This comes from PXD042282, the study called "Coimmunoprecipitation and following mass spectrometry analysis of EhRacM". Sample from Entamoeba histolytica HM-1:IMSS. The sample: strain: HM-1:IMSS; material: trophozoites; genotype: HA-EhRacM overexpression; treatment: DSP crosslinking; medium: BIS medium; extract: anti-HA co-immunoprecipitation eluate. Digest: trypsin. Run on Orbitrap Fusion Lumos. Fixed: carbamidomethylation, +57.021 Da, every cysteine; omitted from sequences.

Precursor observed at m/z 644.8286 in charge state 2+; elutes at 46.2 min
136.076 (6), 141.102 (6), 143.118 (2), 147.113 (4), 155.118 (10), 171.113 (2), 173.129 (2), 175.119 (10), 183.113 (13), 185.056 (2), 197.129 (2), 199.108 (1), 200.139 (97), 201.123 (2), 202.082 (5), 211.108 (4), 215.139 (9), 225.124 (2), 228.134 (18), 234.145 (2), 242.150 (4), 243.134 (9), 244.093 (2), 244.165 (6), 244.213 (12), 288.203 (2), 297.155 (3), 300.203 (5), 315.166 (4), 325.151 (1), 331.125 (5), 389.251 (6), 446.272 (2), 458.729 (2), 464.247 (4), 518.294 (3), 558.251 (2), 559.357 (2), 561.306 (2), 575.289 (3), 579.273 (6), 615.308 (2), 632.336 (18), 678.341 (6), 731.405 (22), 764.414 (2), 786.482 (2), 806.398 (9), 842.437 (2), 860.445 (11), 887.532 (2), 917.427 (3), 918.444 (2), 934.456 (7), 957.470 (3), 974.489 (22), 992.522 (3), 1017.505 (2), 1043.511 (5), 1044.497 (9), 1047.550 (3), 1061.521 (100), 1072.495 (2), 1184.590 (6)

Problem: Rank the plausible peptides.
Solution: NISNEVNETIR - 0.99

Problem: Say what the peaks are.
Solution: 173.129 = int IS-CO | 175.119 = y1 | 183.113 = int IS-H2O | 197.129 = int TI-H2O | 200.139 = a2 | 201.123 = int IS | 202.082 = int SN | 211.108 = b2-NH3 | 215.139 = int TI | 228.134 = b2 | 244.093 = int NE | 288.203 = y2 | 297.155 = b3-H2O | 315.166 = b3 | 331.125 = int SNE | 389.251 = y3 | 518.294 = y4 | 558.251 = b5 | 615.308 = y5-NH3 | 632.336 = y5 | 731.405 = y6 | 842.437 = y7-H2O | 860.445 = y7 | 957.470 = y8-NH3 | 974.489 = y8 | 1043.511 = y9-H2O | 1044.497 = y9-NH3 | 1061.521 = y9

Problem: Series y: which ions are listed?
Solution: y1, y2, y3, y4, y5, y6, y7, y8 and y9.

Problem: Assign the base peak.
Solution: Ion y9 is the peak at m/z 1061.521: the last 9 residues (SNEVNETIR), charge 1+.

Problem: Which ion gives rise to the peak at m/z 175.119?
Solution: The ion at m/z 175.119 is y1, corresponding to the last residue (R), charge 1+.